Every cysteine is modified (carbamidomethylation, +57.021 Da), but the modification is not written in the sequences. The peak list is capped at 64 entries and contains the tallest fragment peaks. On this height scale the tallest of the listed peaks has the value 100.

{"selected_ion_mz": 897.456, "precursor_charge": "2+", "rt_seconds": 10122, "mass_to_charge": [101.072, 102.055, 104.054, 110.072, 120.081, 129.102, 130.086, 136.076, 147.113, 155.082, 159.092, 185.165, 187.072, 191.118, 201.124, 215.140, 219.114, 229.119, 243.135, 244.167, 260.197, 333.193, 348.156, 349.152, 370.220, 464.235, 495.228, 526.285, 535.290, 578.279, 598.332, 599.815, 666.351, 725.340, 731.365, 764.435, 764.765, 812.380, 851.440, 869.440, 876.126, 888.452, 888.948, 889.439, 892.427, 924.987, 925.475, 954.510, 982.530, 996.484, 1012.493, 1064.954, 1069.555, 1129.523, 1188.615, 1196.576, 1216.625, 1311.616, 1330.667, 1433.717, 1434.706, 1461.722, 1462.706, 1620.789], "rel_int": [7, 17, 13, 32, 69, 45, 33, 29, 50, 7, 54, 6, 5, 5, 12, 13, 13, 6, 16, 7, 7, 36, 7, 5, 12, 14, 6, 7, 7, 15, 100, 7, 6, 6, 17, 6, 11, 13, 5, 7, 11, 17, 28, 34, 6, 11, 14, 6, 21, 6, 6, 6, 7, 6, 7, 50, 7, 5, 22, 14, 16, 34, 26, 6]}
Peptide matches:
- NVRIDPSSLSFNMWK (confidence 99%)
Modified residues: none; Elemental formula: C80H124N22O23S; Calculated monoisotopic mass: 1792.8930 Da; Cleavages seen: 11 of 14; Order not fixed by the main ion series: N1-R3, P6-S7
Assigned peaks: 147.113 (y1); 333.193 (y2); 464.235 (y3); 578.279 (y4); 725.340 (y5); 812.380 (y6); 925.475 (y7); 1012.493 (y8); 1196.576 (y10); 1311.616 (y11); 370.220 (b3); 598.332 (b5); 869.440 (b8); 982.530 (b9); 1069.555 (b10); 535.290 (b10++); 1216.625 (b11); 1330.667 (b12); 1461.722 (b13); 731.365 (b13++); 129.102 (y1-H2O); 130.086 (y1-NH3); 851.440 (b8-H2O); 526.285 (b10-H2O++); 599.815 (b11-H2O++); 1433.717 (a13); 888.452 (precursor-H2O++); 888.948 (precursor-NH3++); 201.124 (internal SL); 229.119 (internal ID); 349.152 (internal SFN); 104.054 (immonium M); 120.081 (immonium F); 159.092 (immonium W)

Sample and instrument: The sample was taken from Homo sapiens. The sample: method: Q Exactive, LC-MS/MS. The digest was prepared with trypsin. Dissociation method: HCD.